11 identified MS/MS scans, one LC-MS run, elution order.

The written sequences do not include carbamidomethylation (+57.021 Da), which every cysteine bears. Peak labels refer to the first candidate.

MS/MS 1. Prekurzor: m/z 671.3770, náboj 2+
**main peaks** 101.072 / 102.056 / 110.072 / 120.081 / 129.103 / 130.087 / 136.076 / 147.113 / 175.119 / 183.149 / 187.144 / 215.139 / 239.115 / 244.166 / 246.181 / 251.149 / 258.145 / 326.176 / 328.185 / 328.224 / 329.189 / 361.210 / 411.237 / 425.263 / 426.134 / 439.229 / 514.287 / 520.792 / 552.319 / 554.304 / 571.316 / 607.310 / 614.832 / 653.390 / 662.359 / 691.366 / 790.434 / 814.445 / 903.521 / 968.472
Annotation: {"175.12": "y1 +R", "425.26": "y3 +LH", "554.30": "y4 +E", "691.37": "y5 +H", "790.43": "y6 +V", "903.52": "y7 +I", "520.79": "y8²⁺ +H", "571.32": "y9²⁺ +T", "614.83": "y10²⁺ +S", "439.23": "b4", "552.32": "b5 +I", "411.24": "a4", "102.06": "imm(E)", "110.07": "imm(H)"}
First choice: ISTHIVHELHR
Estimated probability: 99%

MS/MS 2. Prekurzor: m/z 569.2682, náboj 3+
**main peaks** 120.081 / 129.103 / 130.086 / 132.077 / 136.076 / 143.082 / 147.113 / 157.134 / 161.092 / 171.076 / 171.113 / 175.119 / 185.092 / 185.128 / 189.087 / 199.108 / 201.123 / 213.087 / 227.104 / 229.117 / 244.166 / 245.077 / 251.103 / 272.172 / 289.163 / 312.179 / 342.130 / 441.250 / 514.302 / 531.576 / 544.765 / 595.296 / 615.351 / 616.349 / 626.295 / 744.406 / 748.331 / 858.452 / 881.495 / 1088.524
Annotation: {"147.11": "y1 +K", "1088.52": "y9", "544.77": "y9²⁺", "626.30": "y10²⁺ +Y", "748.33": "y12²⁺ +DE", "531.58": "y13³⁺ +P", "129.10": "y1-H2O", "130.09": "y1-NH3", "342.13": "int. PDE", "136.08": "imm(Y)"}
First choice: IPDEYPETAEREEK
Estimated probability: 90%

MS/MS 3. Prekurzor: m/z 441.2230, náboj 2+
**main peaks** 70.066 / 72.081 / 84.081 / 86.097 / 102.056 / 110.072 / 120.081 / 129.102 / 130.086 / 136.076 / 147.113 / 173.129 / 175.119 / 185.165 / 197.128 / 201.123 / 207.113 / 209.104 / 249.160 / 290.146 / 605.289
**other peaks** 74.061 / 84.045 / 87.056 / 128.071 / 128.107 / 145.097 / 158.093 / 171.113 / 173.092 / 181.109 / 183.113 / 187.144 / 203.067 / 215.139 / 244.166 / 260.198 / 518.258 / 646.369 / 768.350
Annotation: {"175.12": "y1 +R", "290.15": "y2 +D", "518.26": "y4 +ID", "605.29": "y5 +S", "768.35": "y6 +Y", "158.09": "y1-NH3", "249.16": "a2", "173.13": "int. SI-CO", "183.11": "int. SI-H2O", "201.12": "int. SI", "86.10": "imm(L/I)", "136.08": "imm(Y)"}
First choice: LYSIDDR
Estimated probability: 98%

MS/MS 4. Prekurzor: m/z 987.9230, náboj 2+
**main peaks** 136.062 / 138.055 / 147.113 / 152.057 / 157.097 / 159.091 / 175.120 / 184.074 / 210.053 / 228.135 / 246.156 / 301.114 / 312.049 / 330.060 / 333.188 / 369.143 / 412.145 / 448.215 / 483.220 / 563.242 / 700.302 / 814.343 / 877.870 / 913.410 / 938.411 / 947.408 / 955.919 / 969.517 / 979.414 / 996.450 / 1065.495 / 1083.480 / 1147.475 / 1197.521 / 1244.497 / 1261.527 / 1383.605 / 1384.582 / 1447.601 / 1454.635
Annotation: {"175.12": "y1 +R", "246.16": "y2 +A", "333.19": "y3 +S", "448.22": "y4 +D", "563.24": "y5 +D", "700.30": "y6 +H", "814.34": "y7 +N", "913.41": "y8 +V", "1147.48": "y10 +SM[Oxidation]", "1261.53": "y11 +N", "1447.60": "y12 +W", "157.10": "b2 +GV", "228.14": "b3 +A", "996.45": "y9-CH4SO", "1083.48": "y10-CH4SO", "1197.52": "y11-CH4SO", "1244.50": "y11-NH3", "1383.61": "y12-CH4SO", "1454.64": "y13-CH4SO", "955.92": "prec-CH4SO²⁺", "979.41": "prec-NH3²⁺", "301.11": "int. AND", "159.09": "imm(W)"}
First choice: GVANDAWNSM[Oxidation]VNHDDSAR
Estimated probability: 99%

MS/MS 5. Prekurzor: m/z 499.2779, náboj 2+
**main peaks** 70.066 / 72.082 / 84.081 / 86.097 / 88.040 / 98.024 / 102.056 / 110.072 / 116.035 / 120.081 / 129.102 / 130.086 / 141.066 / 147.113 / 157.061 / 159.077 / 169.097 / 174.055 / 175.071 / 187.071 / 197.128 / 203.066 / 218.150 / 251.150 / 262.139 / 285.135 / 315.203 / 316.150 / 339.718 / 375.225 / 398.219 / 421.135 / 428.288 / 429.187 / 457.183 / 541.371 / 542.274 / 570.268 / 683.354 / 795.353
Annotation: {"147.11": "y1 +K", "218.15": "y2 +A", "315.20": "y3 +P", "428.29": "y4 +L", "541.37": "y5 +L", "339.72": "y6²⁺ +H", "457.18": "b4", "570.27": "b5 +L", "683.35": "b6 +L", "129.10": "y1-H2O", "130.09": "y1-NH3", "429.19": "a4", "542.27": "a5", "169.10": "int. PA", "251.15": "int. HL", "285.14": "int. FH", "398.22": "int. FHL", "70.07": "imm(P)", "84.08": "imm(K-NH3)", "86.10": "imm(L/I)", "88.04": "imm(D)", "110.07": "imm(H)", "120.08": "imm(F)"}
First choice: GDFHLLPAK
Estimated probability: 99%

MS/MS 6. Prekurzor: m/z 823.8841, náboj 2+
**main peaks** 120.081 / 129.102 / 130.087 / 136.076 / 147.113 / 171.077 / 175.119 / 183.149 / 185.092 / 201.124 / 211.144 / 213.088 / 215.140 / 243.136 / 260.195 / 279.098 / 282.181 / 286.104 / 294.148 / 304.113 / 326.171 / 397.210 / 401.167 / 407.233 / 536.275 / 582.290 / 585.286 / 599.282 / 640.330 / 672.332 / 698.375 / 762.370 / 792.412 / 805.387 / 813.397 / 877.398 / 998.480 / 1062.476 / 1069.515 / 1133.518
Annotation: {"147.11": "y1 +K", "294.15": "y2 +M[Oxidation]", "407.23": "y3 +L", "536.28": "y4 +E", "762.37": "y6 +PE", "877.40": "y7 +D", "1062.48": "y9 +GQ", "1133.52": "y10 +A", "672.33": "y12²⁺ +PL", "304.11": "b3 +STD", "401.17": "b4 +P", "585.29": "b6 +LA", "129.10": "y1-H2O", "130.09": "y1-NH3", "698.38": "y6-CH4SO", "813.40": "y7-CH4SO", "998.48": "y9-CH4SO", "1069.52": "y10-CH4SO", "640.33": "y12-CH4SO²⁺", "171.08": "b2-H2O", "286.10": "b3-H2O", "183.15": "int. PL-CO", "185.09": "int. DP-CO", "211.14": "int. PL", "213.09": "int. DP", "215.14": "int. EL-CO", "243.14": "int. EL", "282.18": "int. PLA", "326.17": "int. DPL", "397.21": "int. DPLA", "582.29": "int. PLAGQD"}
First choice: STDPLAGQDPEELM[Oxidation]K
Estimated probability: 99%

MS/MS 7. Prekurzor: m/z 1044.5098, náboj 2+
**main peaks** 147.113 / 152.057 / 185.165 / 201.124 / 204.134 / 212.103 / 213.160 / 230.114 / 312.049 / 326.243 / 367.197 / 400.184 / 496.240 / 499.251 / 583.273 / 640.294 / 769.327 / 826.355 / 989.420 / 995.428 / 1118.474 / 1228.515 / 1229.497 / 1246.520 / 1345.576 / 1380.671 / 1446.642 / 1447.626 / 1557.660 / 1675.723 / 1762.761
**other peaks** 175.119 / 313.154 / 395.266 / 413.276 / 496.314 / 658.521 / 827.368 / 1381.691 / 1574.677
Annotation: {"147.11": "y1 +K", "204.13": "y2 +G", "367.20": "y3 +Y", "496.24": "y4 +E", "583.27": "y5 +S", "640.29": "y6 +G", "769.33": "y7 +E", "826.36": "y8 +G", "989.42": "y9 +Y", "1118.47": "y10 +E", "1246.52": "y11 +Q", "1345.58": "y12 +V", "1446.64": "y13 +T", "1762.76": "y16 +STQ", "213.16": "b2 +VI", "326.24": "b3 +L", "413.28": "b4 +S", "1228.52": "y11-H2O", "1229.50": "y11-NH3", "1557.66": "y14-NH3", "395.27": "b4-H2O", "496.31": "b5-H2O", "185.17": "a2", "201.12": "int. LS", "212.10": "int. TQ-H2O", "230.11": "int. TQ"}
First choice: VILSTQTVQEYGEGSEYGK
Estimated probability: 99%

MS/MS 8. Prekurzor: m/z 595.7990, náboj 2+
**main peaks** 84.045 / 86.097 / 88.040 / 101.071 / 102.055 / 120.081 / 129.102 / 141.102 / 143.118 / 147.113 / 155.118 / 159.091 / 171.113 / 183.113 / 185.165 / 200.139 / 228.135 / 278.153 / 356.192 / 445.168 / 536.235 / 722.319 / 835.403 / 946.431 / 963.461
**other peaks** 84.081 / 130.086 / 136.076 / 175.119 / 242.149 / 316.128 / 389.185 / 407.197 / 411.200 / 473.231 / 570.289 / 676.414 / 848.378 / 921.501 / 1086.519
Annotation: {"147.11": "y1 +K", "278.15": "y2 +M", "407.20": "y3 +E", "536.24": "y4 +E", "722.32": "y5 +W", "835.40": "y6 +L", "963.46": "y7 +Q", "228.14": "b2 +NL", "356.19": "b3 +Q", "129.10": "y1-H2O", "130.09": "y1-NH3", "389.19": "y3-H2O", "946.43": "y7-NH3", "473.23": "y7-H2O²⁺", "200.14": "a2", "242.15": "int. LQ", "316.13": "int. WE", "445.17": "int. WEE", "84.05": "imm(E-H2O)", "84.08": "imm(K-NH3)", "86.10": "imm(L/I)", "101.07": "imm(Q)", "102.06": "imm(E)", "159.09": "imm(W)"}
First choice: NLQLWEEMK
Estimated probability: 99%

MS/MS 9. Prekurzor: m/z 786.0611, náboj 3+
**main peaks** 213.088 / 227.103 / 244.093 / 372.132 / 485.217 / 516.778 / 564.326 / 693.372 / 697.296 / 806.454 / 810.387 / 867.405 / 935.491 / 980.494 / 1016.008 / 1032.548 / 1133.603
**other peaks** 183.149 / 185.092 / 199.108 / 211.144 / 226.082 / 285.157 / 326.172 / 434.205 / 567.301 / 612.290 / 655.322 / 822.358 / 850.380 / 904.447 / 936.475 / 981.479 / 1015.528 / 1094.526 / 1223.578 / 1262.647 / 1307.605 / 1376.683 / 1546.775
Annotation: {"564.33": "y4", "693.37": "y5 +E", "806.45": "y6 +I", "935.49": "y7 +E", "1032.55": "y8 +P", "516.78": "y8²⁺", "1133.60": "y9 +T", "567.30": "y9²⁺", "1262.65": "y10 +E", "1376.68": "y11 +N", "1546.78": "y13 +GL", "1016.01": "y17²⁺", "211.14": "b2 +IP", "326.17": "b3 +D", "697.30": "b6 +PCN", "810.39": "b7 +I", "867.41": "b8 +G", "980.49": "b9 +L", "1094.53": "b10 +N", "1223.58": "b11 +E", "1015.53": "y8-NH3", "850.38": "b8-NH3", "1307.61": "b12-NH3", "183.15": "a2", "185.09": "int. PD-CO", "199.11": "int. TP", "213.09": "int. PD", "226.08": "int. NE-H2O", "227.10": "int. PE", "244.09": "int. NE", "285.16": "int. NIG", "372.13": "int. PCN", "485.22": "int. PCNI", "655.32": "int. PCNIGL"}
First choice: IPDPCNIGLNETPEIENRFK
Estimated probability: 90%
Alternatives: PIDPCNIGLNETPEIENRFK (confidence 10%)
The peaks leave doubt about the order of one residue pair.

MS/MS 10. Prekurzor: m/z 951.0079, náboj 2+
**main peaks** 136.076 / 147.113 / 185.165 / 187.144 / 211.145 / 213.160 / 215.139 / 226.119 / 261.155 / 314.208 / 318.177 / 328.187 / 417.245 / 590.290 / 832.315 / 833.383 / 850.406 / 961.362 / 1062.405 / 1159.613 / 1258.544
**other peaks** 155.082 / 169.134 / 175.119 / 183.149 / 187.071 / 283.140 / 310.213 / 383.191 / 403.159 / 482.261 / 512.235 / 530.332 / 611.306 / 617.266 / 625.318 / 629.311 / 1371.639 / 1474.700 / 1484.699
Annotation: {"147.11": "y1 +K", "590.29": "y5", "850.41": "y7 +PY", "1159.61": "y10 +PLV", "215.14": "b2 +TI", "314.21": "b3 +V", "833.38": "y7-NH3", "187.14": "a2", "183.15": "int. PL-CO", "185.17": "int. IV-CO", "187.07": "int. DA", "211.15": "int. PL", "213.16": "int. IV", "310.21": "int. PLV", "328.19": "int. VID", "617.27": "int. PYNNQ", "136.08": "imm(Y)"}
First choice: TIVIDAEPLVPYNNQSK
Estimated probability: 90%

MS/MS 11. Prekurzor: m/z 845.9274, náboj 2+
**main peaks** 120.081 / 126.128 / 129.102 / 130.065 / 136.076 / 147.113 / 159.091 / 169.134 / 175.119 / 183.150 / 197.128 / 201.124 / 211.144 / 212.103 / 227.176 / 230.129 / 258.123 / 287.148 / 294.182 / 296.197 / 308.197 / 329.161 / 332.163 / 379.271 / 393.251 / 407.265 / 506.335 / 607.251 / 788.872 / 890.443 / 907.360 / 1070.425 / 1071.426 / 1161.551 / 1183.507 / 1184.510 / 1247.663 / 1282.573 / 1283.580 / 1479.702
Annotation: {"175.12": "y1 +R", "890.44": "y7", "1161.55": "y10 +AAE", "201.12": "b2 +SL", "332.16": "b3 +M", "120.08": "imm(F)"}
First choice: SLMVVAAEPVDQEFR
Estimated probability: 90%

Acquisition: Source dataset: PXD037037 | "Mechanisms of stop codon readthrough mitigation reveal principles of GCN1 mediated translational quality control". Species in the dataset: Caenorhabditis elegans and Homo sapiens. Enzyme used for proteolysis: trypsin. Fragmentation: HCD; instrument: Q Exactive HF.